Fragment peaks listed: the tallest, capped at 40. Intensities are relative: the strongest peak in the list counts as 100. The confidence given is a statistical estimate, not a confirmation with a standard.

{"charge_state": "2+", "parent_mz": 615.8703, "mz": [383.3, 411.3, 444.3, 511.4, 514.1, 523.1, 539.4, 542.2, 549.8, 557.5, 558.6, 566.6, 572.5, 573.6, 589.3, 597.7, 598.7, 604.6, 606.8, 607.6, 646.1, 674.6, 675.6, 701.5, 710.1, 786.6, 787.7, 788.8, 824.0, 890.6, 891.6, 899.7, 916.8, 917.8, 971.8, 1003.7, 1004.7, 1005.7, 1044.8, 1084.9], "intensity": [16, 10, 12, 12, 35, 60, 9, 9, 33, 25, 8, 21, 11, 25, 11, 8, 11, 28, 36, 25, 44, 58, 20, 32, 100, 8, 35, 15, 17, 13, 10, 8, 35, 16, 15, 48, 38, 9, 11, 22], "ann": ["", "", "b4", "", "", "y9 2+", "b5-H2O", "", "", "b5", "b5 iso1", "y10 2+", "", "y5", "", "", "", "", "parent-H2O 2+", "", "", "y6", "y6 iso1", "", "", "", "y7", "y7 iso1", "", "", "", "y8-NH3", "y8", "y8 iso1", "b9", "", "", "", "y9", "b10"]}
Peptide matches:
  VSQEITSLLIK (confident)
Mods: none
Chemical formula: C55H99N13O18
Calculated monoisotopic mass: 1229.7231 Da
Cleavages seen: 8 of 10
Neutral mass: 1229.726 Da

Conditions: The sample is from Selaginella moellendorffii. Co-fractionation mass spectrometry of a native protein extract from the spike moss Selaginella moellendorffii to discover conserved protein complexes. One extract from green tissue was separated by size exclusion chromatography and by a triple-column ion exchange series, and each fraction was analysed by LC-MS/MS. The sample: run type: fraction series; material: green tissue; extract: native protein extract, size exclusion chromatography; fraction: SEC fraction 05. enzyme=trypsin. The data come from Orbitrap Fusion Lumos. The fragment scans are low resolution (about ±0.5 m/z).